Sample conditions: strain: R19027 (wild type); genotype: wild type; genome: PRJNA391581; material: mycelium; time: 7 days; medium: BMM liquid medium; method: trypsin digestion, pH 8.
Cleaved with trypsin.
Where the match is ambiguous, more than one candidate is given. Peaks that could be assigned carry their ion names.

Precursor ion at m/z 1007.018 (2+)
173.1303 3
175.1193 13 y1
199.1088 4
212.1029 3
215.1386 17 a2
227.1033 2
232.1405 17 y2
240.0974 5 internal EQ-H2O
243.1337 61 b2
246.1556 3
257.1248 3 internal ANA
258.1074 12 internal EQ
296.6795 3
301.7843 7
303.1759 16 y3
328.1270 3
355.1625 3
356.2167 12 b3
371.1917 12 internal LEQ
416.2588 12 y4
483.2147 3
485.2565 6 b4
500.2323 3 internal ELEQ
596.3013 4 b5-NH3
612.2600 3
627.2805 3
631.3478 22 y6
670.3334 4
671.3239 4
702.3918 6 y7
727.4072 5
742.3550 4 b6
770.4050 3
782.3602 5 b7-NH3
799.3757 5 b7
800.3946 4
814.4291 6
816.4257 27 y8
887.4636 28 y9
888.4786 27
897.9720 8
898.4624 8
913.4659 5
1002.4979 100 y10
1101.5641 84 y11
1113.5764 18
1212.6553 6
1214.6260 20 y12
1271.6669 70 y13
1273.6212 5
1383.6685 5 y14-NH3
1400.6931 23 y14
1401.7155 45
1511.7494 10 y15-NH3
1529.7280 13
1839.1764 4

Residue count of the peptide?
It contains 19 residues.

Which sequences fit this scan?
LELEQEGLVDANASQLAGR (99%)